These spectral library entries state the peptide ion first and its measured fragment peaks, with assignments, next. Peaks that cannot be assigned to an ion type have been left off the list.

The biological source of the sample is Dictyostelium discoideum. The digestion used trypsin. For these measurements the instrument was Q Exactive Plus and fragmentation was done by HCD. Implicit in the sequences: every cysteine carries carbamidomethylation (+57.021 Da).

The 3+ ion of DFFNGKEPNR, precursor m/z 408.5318
158.093 / 4.2 "y1-NH3+"
175.119 / 21.5 "y1+"
186.124 / 5.8 "internal GK"
193.611 / 2.4 "y3++"
212.103 / 2.5 "internal PN"
235.108 / 100.0 "a2+"
245.092 / 6.5 "b2-H2O+"
262.119 / 2.9 "internal FN"
263.102 / 14.7 "b2+"
272.136 / 5.1 "y2-NH3+"
350.690 / 11.1 "y6++"
369.189 / 5.5 "y3-NH3+"
386.215 / 42.5 "y3+"
399.201 / 6.6 "y7-NH3++"
472.240 / 3.0 "y8-H2O++"
472.735 / 8.3 "y8-NH3++"
481.247 / 90.5 "y8++"
497.248 / 7.1 "y4-H2O+"
515.257 / 23.9 "y4+"
554.781 / 2.6 "y9++"
643.352 / 2.0 "y5+"
700.375 / 15.8 "y6+"
797.396 / 2.3 "y7-NH3+"
Match probability: 99%

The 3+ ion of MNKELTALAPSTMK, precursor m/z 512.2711
129.103 / 24.1 "y1-H2O+"
130.087 / 25.8 "y1-NH3+"
147.113 / 15.5 "y1+"
157.097 / 12.6 "internal PS-CO"
157.134 / 13.2 "internal AL-CO"
167.081 / 6.9 "internal PS-H2O"
173.092 / 5.0 "internal TA"
185.092 / 19.3 "internal PS"
185.129 / 11.9 "internal AL"
197.129 / 11.4 "internal LT-H2O"
215.139 / 5.4 "internal LT"
268.129 / 13.8 "internal PST-H2O"
278.153 / 9.3 "y2+"
282.147 / 32.7 "y5++"
286.141 / 11.6 "internal PST"
317.665 / 8.1 "y6++"
359.186 / 7.1 "b6++"
379.201 / 8.4 "y3+"
385.699 / 7.5 "b7-H2O++"
394.702 / 11.6 "b7++"
442.240 / 5.5 "b8-H2O++"
451.244 / 14.2 "b8++"
466.233 / 10.9 "y4+"
486.763 / 12.6 "b9++"
545.276 / 5.3 "y5-H2O+"
563.286 / 100.0 "y5+"
616.313 / 8.8 "b5+"
634.323 / 54.8 "y6+"
702.384 / 9.8 "y13++"
747.408 / 25.9 "y7+"
788.398 / 24.2 "b7+"
818.444 / 10.0 "y8+"
901.486 / 6.9 "b8+"
Match probability: 99%